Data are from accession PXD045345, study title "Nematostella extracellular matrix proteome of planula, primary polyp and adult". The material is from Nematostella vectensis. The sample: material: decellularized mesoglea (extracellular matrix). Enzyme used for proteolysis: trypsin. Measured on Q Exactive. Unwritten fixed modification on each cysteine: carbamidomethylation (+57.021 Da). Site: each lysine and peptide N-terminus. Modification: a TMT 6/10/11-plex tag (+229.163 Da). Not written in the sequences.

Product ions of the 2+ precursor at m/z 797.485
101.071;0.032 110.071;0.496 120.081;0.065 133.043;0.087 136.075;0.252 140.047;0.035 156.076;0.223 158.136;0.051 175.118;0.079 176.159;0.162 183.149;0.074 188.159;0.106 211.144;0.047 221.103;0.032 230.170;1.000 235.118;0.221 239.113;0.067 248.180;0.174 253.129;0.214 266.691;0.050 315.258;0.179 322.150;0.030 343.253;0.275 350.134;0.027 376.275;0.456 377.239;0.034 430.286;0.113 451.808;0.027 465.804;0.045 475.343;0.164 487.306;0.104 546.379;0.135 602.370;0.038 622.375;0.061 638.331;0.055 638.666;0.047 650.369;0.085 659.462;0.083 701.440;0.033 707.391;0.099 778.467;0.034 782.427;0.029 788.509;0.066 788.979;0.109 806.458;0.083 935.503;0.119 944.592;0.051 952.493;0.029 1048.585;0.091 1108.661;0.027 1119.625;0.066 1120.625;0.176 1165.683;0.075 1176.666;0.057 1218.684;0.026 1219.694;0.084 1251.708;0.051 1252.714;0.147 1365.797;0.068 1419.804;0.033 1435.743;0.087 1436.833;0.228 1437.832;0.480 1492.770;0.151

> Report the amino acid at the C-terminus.
It is lysine (K).

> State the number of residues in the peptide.
11 amino acid residues.

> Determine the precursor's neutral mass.
1592.955 Da = 2 × (m/z − 1.00728).

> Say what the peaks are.
376.275: y1, 475.343: y2, 546.379: y3, 659.462: y4, 788.509: y5, 944.592: y7, 1251.708: y10, 343.253: b1, 430.286: b2, 487.306: b3, 650.369: b4, 707.391: b5, 806.458: b6, 935.503: b7, 1048.585: b8, 1119.625: b9, 1218.684: b10, 315.258: a1, 622.375: a4, 778.467: a6, 136.075: Y immonium, 230.170: tag ion

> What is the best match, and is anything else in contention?
1. LSGYGVELAVK (99%)